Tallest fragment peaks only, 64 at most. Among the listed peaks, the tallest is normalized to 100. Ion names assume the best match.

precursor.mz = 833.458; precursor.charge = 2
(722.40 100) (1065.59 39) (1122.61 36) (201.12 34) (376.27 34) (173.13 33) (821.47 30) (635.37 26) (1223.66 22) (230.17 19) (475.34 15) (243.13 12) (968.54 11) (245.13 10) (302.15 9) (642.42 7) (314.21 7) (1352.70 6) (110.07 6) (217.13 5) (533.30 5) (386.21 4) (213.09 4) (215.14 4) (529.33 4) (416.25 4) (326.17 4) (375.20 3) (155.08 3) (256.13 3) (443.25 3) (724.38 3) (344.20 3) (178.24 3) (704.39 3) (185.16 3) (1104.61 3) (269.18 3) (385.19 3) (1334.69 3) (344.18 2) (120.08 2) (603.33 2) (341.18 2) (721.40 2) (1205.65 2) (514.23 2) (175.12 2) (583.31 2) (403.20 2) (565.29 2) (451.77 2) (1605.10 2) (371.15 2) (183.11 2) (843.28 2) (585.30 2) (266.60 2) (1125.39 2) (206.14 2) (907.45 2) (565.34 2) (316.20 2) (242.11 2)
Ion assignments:
722.40 y4
1065.59 y7
1122.61 y8
201.12 b2
376.27 y1
173.13 a2
821.47 y5
635.37 y3
1223.66 y9
230.17 whole tag
475.34 y2
243.13 LE internal
968.54 y6
245.13 PF internal
302.15 GPF internal
314.21 b3
1352.70 y10
217.13 PF-CO internal
533.30 y7^2
215.14 LE-CO internal
326.17 LET-H2O internal
155.08 GP internal
256.13 TGP internal
443.25 b4
344.20 PFV internal
704.39 y4-H2O
1104.61 y8-H2O
1334.69 y10-H2O
344.18 LET internal
120.08 immonium F
603.33 y9-H2O^2
1205.65 y9-H2O
583.31 b6-H2O
403.20 TGPF internal
183.11 b2-H2O
First choice: TVLETGPFVSC(+57.02)VK(+229.16), probability 99%
Modifications: carbamidomethylation on C11 and a TMT 6/10/11-plex tag on K13 | Molecular formula: C72[13C]4H125N16[15N]O22S | Share of listed intensity explained: 86% | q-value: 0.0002 | Protein match: Serotransferrin (TF, A0ABI7XZV6) | Position in protein: 48-60 | Observed mass: 1664.901 Da

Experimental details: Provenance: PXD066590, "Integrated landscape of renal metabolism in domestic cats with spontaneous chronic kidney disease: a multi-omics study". Source species: Felis catus. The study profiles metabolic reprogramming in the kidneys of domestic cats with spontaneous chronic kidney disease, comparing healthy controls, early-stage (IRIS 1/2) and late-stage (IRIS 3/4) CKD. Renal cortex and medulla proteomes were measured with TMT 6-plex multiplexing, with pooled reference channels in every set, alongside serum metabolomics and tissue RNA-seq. Recorded for this sample: material: kidney cortex. The proteins had been digested by trypsin. Data acquired on Orbitrap Fusion Lumos.